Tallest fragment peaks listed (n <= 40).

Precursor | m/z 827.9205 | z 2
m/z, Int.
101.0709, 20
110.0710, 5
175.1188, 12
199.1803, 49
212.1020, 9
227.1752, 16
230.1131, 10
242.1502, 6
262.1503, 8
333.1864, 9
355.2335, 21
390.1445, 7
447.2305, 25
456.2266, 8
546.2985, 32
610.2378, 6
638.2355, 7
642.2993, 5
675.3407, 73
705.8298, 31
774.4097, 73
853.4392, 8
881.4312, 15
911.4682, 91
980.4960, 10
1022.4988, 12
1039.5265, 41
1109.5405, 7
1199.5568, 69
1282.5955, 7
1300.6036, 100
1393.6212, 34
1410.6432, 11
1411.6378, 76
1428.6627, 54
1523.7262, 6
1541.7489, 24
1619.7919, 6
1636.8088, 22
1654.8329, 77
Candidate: LIQTC(cam)QHVEVNASR
Estimated confidence: 99%
Modified residues: carbamidomethylation on C5
Formula: C68H115N23O23S
Theoretical neutral mass: 1653.8257 Da
Error: +0.5 ppm
Intensity explained: 92%
Bonds covered: 13 of 13
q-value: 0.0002
Peak identities:
imm Q	101.0709
imm H	110.0710
y1	175.1188
a2	199.1803
internal QT-H2O	212.1020
b2	227.1752
internal QT	230.1131
internal IQ	242.1502
y2	262.1503
y3	333.1864
b3	355.2335
internal QTC(cam)	390.1445
y4	447.2305
y5	546.2985
y6	675.3407
y12-H2O++	705.8298
y7	774.4097
a7	853.4392
b7	881.4312
y8	911.4682
b8	980.4960
y9-NH3	1022.4988
y9	1039.5265
b9	1109.5405
y10	1199.5568
y11-H2O	1282.5955
y11	1300.6036
y12-H2O	1410.6432
y12-NH3	1411.6378
y12	1428.6627
y13-H2O	1523.7262
y13	1541.7489
parent	1654.8329

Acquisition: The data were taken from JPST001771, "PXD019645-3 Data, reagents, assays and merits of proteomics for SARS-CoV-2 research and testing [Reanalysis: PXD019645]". Conditions of this sample: material: cells. Proteolysis: trypsin. Acquisition was done on Orbitrap Fusion Lumos.